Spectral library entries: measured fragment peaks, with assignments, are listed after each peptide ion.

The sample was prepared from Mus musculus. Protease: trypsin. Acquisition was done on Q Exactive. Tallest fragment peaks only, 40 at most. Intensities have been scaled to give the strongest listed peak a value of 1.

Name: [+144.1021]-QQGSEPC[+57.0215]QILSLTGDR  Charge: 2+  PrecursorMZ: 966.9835
133.043 Th / 0.18 = C(cam) immonium
136.075 Th / 0.20
145.108 Th / 0.62 = cleaved tag
162.135 Th / 0.10
175.119 Th / 0.52 = y1+
244.179 Th / 0.09
245.173 Th / 0.15 = a1+
258.090 Th / 0.15
259.152 Th / 0.38
273.168 Th / 0.44 = b1+
275.117 Th / 0.10
291.214 Th / 0.57
372.237 Th / 0.20
386.148 Th / 0.40 = internal PC[+57.0215]Q
401.226 Th / 0.11 = b2+
420.256 Th / 0.13
422.256 Th / 0.26
434.133 Th / 0.13
448.215 Th / 0.10 = y4+
458.248 Th / 0.14 = b3+
458.284 Th / 0.12
486.279 Th / 1.00
499.233 Th / 0.15 = internal PC[+57.0215]QI
527.270 Th / 0.18 = b4-H2O+
545.281 Th / 0.12 = b4+
582.287 Th / 0.26
583.333 Th / 0.28
584.285 Th / 0.14
612.315 Th / 0.11 = internal PC[+57.0215]QIL
646.326 Th / 0.11 = a5+
648.330 Th / 0.17 = y6+
656.310 Th / 0.11 = b5-H2O+
674.323 Th / 0.31 = b5+
682.401 Th / 0.20
761.416 Th / 0.18 = y7+
1059.469 Th / 0.10 = b8+
1259.639 Th / 0.61 = y11+
1532.740 Th / 0.14 = y14+
1771.825 Th / 0.11
1788.862 Th / 0.10
Estimated probability: 99%

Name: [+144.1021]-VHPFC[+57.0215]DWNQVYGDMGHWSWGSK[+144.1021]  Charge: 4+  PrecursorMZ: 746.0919
110.071 Th / 0.50 = H immonium
120.081 Th / 0.16 = F immonium
130.065 Th / 0.28
136.076 Th / 0.39 = Y immonium
145.109 Th / 0.41 = cleaved tag
159.092 Th / 0.76 = W immonium
175.119 Th / 0.29
217.133 Th / 0.12
218.162 Th / 0.34
243.108 Th / 0.13 = internal NQ
246.156 Th / 0.23
258.193 Th / 0.15
291.215 Th / 0.43 = y1+
299.185 Th / 0.24
336.118 Th / 0.13 = internal YGD
378.246 Th / 0.20 = y2+
381.236 Th / 0.45 = b2+
388.267 Th / 0.55
435.268 Th / 0.54 = y3+
450.711 Th / 0.26 = b6++
520.186 Th / 0.21 = internal PFC[+57.0215]D
574.783 Th / 0.13
600.774 Th / 0.14 = b8++
621.348 Th / 0.46 = y4+
622.810 Th / 0.18
623.310 Th / 0.67
625.358 Th / 0.13 = b4+
708.380 Th / 0.72 = y5+
777.850 Th / 0.13 = y12++
894.459 Th / 0.47 = y6+
900.416 Th / 0.39 = b6+
919.470 Th / 0.12
987.570 Th / 0.14
1051.513 Th / 0.14
1147.558 Th / 0.21
1148.562 Th / 0.42
1200.539 Th / 0.13 = b8+
1244.613 Th / 0.24
1245.614 Th / 1.00
1346.656 Th / 0.31
Estimated probability: 99%